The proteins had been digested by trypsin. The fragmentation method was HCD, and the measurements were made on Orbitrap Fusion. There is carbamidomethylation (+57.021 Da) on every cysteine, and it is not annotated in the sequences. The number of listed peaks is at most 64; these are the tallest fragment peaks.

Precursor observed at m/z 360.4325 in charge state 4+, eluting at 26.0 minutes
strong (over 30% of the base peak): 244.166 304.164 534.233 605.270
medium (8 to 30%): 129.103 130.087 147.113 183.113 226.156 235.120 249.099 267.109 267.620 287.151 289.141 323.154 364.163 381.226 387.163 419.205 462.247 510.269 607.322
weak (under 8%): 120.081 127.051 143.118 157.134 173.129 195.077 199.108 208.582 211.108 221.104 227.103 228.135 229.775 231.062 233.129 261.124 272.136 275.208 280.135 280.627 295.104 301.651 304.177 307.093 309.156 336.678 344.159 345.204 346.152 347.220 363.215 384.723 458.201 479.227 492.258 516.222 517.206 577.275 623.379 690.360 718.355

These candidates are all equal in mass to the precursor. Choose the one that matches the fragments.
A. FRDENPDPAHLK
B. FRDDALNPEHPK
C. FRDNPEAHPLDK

B; FRDDALNPEHPK. Matched b and y ion counts: 3 for A, 12 for B and 4 for C.

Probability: 99%
Peak assignments: Imm-F (120.081); y1-H2O (129.103); y1-NH3 (130.087); y1 (147.113); internal PE-CO (199.108); y2-H2O (226.156); internal PE (227.103); internal LN (228.135); internal DD (231.062); internal HP (235.120); y2 (244.166); internal EH-H2O (249.099); internal EH (267.109); b4 2+ (267.620); internal RD (272.136); b2-NH3 (287.151); y5 2+ (304.164); b2 (304.177); internal PEH-H2O (346.152); y3-H2O (363.215); internal PEH (364.163); y3 (381.226); internal RDD (387.163); b3 (419.205); internal RDDA (458.201); y4-H2O (492.258); y4 (510.269); b4-H2O (516.222); b4-NH3 (517.206); b4 (534.233); a5 (577.275); b5 (605.270); y5 (607.322); a6 (690.360); b6 (718.355)